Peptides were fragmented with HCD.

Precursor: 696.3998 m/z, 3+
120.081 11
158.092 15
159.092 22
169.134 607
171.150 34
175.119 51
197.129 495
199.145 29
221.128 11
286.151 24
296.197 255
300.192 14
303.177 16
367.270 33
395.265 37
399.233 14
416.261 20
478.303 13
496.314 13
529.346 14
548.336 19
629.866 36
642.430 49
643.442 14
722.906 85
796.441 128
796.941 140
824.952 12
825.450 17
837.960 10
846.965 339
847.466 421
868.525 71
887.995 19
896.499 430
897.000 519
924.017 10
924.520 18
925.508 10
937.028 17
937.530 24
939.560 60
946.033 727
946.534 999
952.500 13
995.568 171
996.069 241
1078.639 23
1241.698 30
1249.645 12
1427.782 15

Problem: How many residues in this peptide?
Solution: Peptide length = 18 residues.

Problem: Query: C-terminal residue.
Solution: The residue is arginine (R).

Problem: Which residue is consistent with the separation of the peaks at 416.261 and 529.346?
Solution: The step is 113.085; leucine or isoleucine (L/I) has residue mass 113.084 and matches it.

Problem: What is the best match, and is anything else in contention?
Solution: PVVVTFWYRAPELLLGAR
Conf.: 99%

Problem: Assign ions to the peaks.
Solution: {"imm. F": 120.081, "y1-NH3": 158.092, "imm. W": 159.092, "a2": 169.134, "int. VV-CO": 171.150, "y1": 175.119, "b2": 197.129, "int. VV": 199.145, "y3-NH3": 286.151, "b3": 296.197, "int. VVT": 300.192, "y3": 303.177, "a4": 367.270, "b4": 395.265, "y4-NH3": 399.233, "y4": 416.261, "b5-H2O": 478.303, "b5": 496.314, "y5": 529.346, "y10 2+": 548.336, "y11 2+": 629.866, "y6": 642.430, "y12 2+": 722.906, "y13 2+": 796.441, "y13 2+ 13C": 796.941, "y14-H2O 2+": 837.960, "y14 2+": 846.965, "y14 2+ 13C": 847.466, "y8": 868.525, "y15 2+": 896.499, "y15 2+ 13C": 897.000, "y16-H2O 2+": 937.028, "y16-H2O 2+ 13C": 937.530, "y9": 939.560, "y16 2+": 946.033, "y16 2+ 13C": 946.534, "y17 2+": 995.568, "y17 2+ 13C": 996.069, "y10-NH3": 1078.639, "y11-NH3": 1241.698, "y12-NH3": 1427.782}